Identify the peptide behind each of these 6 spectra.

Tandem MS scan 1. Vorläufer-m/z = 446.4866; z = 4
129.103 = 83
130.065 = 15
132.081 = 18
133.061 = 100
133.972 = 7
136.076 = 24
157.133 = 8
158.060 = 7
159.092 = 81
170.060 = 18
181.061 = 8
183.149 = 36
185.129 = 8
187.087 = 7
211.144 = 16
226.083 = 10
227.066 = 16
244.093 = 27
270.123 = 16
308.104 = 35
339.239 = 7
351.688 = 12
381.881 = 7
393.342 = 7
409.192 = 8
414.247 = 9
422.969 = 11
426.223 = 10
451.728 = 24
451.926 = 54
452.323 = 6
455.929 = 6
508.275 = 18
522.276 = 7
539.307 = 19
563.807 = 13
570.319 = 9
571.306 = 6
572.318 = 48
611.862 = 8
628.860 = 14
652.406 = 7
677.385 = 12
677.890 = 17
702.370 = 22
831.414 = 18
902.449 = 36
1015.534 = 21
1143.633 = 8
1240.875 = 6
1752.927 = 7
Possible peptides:
* DQWPIKLAEYIRHN (0.99)
Peak assignments: y1+ (133.061), imm Y (136.076), internal-LA-CO (157.133), imm W (159.092), internal-PI-CO (183.149), internal-LA (185.129), internal-PI (211.144), b2-H2O+ (226.083), b2-NH3+ (227.066), b2+ (244.093), y2+ (270.123), internal-PIK (339.239), y5++ (351.688), y9+++ (381.881), y3-NH3+ (409.192), y3+ (426.223), y7++ (451.728), y11+++ (451.926), internal-PIKL (452.323), y8++ (508.275), y4-NH3+ (522.276), y4+ (539.307), y9-NH3++ (563.807), internal-YIRH (570.319), y9++ (572.318), y10++ (628.860), internal-PIKLAE (652.406), y11++ (677.385), y11++ iso1 (677.890), y5+ (702.370), y6+ (831.414), y7+ (902.449), y8+ (1015.534), y9+ (1143.633)

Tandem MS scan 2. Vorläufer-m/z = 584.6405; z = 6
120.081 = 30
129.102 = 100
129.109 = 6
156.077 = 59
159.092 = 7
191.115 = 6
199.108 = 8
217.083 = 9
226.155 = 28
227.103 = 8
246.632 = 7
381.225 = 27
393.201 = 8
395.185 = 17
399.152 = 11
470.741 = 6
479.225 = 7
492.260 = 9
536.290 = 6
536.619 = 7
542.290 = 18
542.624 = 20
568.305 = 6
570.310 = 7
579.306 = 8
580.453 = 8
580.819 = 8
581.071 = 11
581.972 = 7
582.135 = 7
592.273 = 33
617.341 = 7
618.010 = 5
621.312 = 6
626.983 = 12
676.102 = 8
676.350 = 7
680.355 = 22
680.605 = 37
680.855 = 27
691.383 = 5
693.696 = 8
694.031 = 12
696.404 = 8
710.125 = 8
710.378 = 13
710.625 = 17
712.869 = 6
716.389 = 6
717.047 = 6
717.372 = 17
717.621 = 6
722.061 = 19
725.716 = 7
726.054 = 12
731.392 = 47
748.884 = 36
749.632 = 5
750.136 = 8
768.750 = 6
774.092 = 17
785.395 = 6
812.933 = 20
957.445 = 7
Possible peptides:
* DEWRPAERVTQKKPKDNLKPEGDFEQPKH (0.90)
Peak assignments: imm F (120.081), y1+ (156.077), imm W (159.092), y3++ (191.115), internal-PE-CO (199.108), a2+ (217.083), internal-KP (226.155), internal-PE (227.103), y4-NH3++ (246.632), y3+ (381.225), y6++ (393.201), y10+++ (395.185), internal-PEGD (399.152), y8++ (479.225), y4-NH3+ (492.260), b13+++ (542.290), b13+++ iso1 (542.624), internal-PKDNL (568.305), y10++ (592.273), b15+++ (617.341), y16+++ (626.983), b17+++ (693.696), b17+++ iso1 (694.031), internal-PKDNLK (696.404), y12++ (712.869), b18+++ (731.392), b12++ (748.884), b19+++ (774.092), y6+ (785.395), b13++ (812.933), y8+ (957.445)

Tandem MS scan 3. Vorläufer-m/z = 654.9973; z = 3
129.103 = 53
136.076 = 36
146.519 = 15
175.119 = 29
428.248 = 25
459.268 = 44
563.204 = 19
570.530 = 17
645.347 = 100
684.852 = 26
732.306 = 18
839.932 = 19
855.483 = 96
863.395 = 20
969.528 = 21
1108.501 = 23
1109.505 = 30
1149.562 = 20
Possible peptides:
* DFRQGTTTSNPLWNAVR (0.90)
Peak assignments: y1+ (175.119), y7++ (428.248), y4+ (459.268), y5+ (645.347), y7+ (855.483), y8+ (969.528), b10+ (1108.501), b10+ iso1 (1109.505)

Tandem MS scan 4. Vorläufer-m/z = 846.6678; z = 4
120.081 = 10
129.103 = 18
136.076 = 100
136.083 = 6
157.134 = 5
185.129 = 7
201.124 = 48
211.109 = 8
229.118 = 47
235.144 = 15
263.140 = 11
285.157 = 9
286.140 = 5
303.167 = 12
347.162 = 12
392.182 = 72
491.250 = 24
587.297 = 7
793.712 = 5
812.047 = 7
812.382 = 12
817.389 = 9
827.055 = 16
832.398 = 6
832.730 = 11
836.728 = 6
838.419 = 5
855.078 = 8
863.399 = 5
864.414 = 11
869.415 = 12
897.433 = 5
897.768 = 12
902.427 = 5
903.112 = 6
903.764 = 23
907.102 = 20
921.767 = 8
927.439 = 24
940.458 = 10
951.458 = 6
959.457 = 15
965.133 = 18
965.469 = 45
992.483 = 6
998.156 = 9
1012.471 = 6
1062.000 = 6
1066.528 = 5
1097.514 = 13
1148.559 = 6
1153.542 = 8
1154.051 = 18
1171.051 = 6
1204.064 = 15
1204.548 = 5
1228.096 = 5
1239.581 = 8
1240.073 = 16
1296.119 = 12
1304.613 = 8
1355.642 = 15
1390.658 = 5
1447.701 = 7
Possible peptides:
* DLYVLATGYSGQLRNKGPNMMRESDFHQVG (0.90)
Peak assignments: imm F (120.081), imm Y (136.076), internal-LA-CO (157.134), internal-LA (185.129), a2+ (201.124), b2-H2O+ (211.109), b2+ (229.118), internal-YV-CO (235.144), internal-YV (263.140), y3-H2O+ (285.157), y3-NH3+ (286.140), y3+ (303.167), b3+ (392.182), b4+ (491.250), y5+ (587.297), y24+++ (903.764), y25+++ (927.439), y26+++ (965.133), y26+++ iso1 (965.469), y27+++ (998.156), y23++ (1304.613), y25++ (1390.658)

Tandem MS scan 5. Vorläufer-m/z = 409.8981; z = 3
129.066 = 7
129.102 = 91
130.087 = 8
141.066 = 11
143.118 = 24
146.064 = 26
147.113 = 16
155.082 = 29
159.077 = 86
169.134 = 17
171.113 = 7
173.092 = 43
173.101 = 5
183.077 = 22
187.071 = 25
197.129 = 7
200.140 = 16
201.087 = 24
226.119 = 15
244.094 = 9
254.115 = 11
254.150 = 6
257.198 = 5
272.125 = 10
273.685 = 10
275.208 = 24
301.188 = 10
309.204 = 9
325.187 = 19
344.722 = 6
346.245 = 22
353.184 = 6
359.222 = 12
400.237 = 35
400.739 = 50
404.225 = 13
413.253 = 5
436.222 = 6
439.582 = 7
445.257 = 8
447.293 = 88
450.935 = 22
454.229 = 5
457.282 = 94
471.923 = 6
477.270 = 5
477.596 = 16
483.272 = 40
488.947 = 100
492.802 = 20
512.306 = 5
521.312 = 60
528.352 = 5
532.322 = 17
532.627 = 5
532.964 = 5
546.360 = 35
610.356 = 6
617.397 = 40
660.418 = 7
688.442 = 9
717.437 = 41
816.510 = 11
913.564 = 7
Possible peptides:
* DAGAPVGKKGRTA (0.99)
Peak assignments: a2+ (159.077), y2-H2O+ (173.092), b2+ (187.071), internal-GAP (226.119), b3+ (244.094), internal-PVG (254.150), internal-GAPV (325.187), y7++ (359.222), y4+ (404.225), y9++ (457.282), y10++ (492.802), y11-H2O++ (512.306), y11++ (521.312), y5+ (532.322), y6+ (660.418), y7+ (717.437), y8+ (816.510), y9+ (913.564)

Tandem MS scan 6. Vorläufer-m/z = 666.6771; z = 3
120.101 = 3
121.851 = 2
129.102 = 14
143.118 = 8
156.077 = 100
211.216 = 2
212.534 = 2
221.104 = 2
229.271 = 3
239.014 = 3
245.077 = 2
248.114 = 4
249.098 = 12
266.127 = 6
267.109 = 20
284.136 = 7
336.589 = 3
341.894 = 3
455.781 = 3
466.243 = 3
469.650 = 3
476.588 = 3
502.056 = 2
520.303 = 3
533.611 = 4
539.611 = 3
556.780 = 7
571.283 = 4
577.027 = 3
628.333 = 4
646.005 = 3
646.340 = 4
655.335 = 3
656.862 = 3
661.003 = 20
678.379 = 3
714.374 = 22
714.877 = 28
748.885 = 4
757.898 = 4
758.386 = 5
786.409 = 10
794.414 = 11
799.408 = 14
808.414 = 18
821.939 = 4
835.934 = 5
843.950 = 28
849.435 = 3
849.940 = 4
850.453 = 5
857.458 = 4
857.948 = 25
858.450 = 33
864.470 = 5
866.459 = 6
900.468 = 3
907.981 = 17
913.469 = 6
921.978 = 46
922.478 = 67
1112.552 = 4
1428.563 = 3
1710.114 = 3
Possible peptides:
* DAKRLIGREWSDSTVQH (0.99)
Peak assignments: y1+ (156.077), y2-H2O+ (266.127), y2-NH3+ (267.109), y2+ (284.136), b8++ (455.781), y4-H2O+ (466.243), b9++ (520.303), y5+ (571.283), y16+++ (628.333), b11++ (656.862), p-NH3+++ (661.003), b12++ (714.374), b12++ iso1 (714.877), b13-H2O++ (748.885), b13++ (757.898), b14-H2O++ (799.408), b14++ (808.414), b15-NH3++ (849.435), b15-NH3++ iso1 (849.940), b15++ (857.948), b15++ iso1 (858.450), b16-NH3++ (913.469), b16++ (921.978), b16++ iso1 (922.478)

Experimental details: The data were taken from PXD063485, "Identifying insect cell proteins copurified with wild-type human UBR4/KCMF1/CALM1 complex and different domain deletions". Material from Trichoplusia ni was analysed. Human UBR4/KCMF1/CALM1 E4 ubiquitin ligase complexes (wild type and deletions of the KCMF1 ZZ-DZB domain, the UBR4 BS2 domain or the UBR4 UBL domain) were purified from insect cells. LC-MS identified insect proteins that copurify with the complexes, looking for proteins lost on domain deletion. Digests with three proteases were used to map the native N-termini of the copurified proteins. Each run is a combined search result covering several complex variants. The enzyme used for digestion was Asp-N. Instrument = Orbitrap Exploris 480; fragmentation = HCD.